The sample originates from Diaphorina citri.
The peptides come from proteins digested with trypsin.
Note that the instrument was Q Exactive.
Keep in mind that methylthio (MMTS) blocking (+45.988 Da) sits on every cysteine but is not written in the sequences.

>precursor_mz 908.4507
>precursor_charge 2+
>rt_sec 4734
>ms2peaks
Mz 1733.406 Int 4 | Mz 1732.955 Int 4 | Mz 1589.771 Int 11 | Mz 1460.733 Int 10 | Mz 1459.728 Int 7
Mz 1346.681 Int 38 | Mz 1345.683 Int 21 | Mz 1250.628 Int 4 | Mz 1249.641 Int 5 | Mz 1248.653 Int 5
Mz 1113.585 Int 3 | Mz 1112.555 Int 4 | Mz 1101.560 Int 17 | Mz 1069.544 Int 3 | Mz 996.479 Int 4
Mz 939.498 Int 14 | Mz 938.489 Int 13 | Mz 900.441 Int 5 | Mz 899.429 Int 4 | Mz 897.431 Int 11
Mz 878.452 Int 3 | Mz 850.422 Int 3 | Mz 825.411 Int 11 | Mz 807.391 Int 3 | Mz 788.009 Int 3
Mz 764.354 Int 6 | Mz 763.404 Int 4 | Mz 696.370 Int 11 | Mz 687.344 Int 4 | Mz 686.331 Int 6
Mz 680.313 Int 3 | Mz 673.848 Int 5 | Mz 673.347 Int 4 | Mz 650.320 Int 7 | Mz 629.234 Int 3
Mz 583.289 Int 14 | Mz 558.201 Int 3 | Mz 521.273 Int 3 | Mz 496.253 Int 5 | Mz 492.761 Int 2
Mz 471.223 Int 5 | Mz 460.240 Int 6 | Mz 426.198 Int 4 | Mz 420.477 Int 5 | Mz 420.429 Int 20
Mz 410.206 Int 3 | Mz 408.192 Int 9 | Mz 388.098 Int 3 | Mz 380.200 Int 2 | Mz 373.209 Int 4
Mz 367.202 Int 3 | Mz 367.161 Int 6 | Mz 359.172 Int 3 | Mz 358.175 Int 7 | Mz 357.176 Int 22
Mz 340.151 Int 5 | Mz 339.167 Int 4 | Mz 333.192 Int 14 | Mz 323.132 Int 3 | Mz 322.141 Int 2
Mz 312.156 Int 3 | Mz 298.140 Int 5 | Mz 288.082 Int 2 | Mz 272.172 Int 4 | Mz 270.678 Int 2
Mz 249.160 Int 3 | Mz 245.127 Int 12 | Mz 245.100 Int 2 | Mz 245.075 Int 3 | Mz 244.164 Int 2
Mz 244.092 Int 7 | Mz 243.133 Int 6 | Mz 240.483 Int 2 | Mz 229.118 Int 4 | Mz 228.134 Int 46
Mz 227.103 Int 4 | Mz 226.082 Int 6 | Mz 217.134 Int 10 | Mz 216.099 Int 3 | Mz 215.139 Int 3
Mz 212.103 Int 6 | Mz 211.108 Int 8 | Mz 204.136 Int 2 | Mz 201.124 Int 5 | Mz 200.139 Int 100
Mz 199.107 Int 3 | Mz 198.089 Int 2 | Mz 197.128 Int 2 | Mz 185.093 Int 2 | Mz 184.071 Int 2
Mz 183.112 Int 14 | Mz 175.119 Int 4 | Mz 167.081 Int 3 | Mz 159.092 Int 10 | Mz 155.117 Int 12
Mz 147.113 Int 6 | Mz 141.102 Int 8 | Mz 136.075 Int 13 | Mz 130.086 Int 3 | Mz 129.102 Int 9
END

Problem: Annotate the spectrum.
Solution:
mz,ion
129.102,y1-H2O
130.086,y1-NH3
136.075,imm Y
147.113,y1
159.092,imm W
183.112,int LS-H2O
200.139,a2
201.124,int LS
211.108,b2-NH3
212.103,int NP
215.139,int IE-CO
216.099,int EN-CO
217.134,int PF-CO
226.082,int EN-H2O
228.134,b2
243.133,int IE
244.092,int EN
245.127,int PF
333.192,y2
339.167,b3-H2O
340.151,b3-NH3
357.176,b3
359.172,int NPF
408.192,int PFY
471.223,b4
496.253,y3
521.273,int PFYI
583.289,y4
650.320,int PFYIE
673.347,y10++
673.848,y10++ iso1
696.370,y5
763.404,int PFYIEL
825.411,y6
938.489,y7
939.498,y7 iso1
1101.560,y8
1345.683,y10
1459.728,y11
1460.733,y11 iso1

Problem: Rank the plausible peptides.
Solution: NIENPFYIELSYWK - 99%